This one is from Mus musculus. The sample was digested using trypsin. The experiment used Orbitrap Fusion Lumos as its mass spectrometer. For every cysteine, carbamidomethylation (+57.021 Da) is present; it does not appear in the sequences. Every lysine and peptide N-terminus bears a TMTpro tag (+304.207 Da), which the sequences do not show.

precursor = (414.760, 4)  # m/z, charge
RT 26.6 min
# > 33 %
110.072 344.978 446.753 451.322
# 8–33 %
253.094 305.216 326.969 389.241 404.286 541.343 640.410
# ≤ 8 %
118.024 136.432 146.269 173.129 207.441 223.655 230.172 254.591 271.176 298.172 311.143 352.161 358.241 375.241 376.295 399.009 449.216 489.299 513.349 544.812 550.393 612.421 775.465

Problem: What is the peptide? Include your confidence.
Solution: VHVHDLTVK
How sure: 0.99

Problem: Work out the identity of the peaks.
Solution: y1 451.322, y2 550.393, b1 404.286, b2 541.343, b2^2 271.176, b3 640.410, b4^2 389.241, b5^2 446.753, b5^3 298.172, b7-18^2 544.812, a1 376.295, a2 513.349, a3 612.421, internal-HD 253.094, internal-VHD 352.161, imm H 110.072, cleaved tag 305.216

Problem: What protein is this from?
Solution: WD and tetratricopeptide repeats protein 1 (Wdtc1, Q80ZK9), residues 116 to 124.

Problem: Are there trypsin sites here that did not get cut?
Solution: None.